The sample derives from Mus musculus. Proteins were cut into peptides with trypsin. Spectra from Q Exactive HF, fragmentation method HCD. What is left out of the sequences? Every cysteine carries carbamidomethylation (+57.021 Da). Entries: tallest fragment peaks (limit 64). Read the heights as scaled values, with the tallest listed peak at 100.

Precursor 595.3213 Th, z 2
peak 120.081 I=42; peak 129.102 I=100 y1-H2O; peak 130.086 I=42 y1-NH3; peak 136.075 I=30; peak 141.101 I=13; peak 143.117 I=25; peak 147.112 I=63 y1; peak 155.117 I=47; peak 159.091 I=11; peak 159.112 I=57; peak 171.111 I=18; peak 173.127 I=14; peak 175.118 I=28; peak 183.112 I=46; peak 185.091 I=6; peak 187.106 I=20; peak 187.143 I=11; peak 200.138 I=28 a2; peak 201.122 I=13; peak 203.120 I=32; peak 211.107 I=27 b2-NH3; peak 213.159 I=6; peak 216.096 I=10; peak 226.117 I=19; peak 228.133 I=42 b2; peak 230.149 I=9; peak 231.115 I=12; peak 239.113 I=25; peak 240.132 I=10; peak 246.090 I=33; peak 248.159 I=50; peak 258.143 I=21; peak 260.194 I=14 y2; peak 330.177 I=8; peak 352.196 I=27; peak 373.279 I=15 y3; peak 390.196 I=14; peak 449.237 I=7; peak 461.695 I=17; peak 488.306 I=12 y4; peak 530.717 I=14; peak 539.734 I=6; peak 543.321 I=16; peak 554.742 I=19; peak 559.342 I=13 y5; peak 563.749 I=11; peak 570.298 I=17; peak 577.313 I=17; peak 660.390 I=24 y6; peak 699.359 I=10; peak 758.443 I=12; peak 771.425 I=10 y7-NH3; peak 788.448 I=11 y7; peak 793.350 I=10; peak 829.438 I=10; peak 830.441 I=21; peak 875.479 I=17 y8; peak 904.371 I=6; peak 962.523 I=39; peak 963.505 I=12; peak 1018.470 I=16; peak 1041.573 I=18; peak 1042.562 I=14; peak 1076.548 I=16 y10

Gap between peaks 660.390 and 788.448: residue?
Observed 128.058, residue mass 128.059, matched to glutamine (Q).

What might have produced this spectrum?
{"LNSSQTADLLK": "very strong, 99%"}

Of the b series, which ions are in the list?
b2.

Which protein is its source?
TATA element modulatory factor (Tmf1, B9EKI3), residues 537 to 547.